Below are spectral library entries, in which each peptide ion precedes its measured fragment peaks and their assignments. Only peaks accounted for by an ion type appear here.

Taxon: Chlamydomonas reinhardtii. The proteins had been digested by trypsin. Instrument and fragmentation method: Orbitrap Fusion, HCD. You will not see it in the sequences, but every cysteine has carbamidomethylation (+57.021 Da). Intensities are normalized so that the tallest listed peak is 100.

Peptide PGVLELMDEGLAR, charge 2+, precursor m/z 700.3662
• mz 155.082 intens 88 "b2+"
• mz 175.119 intens 18 "y1+"
• mz 254.150 intens 65 "b3+"
• mz 416.260 intens 26 "y4+"
• mz 496.277 intens 36 "b5+"
• mz 545.305 intens 57 "y5+"
• mz 609.360 intens 19 "b6+"
• mz 660.330 intens 40 "y6+"
• mz 691.361 intens 45 "p-H2O++"
• mz 791.371 intens 100 "y7+"
• mz 904.456 intens 72 "y8+"
• mz 1033.497 intens 98 "y9+"
• mz 1146.581 intens 87 "y10+"
• mz 1245.650 intens 18 "y11+"
• mz 1302.670 intens 37 "y12+"
Match probability: 0.99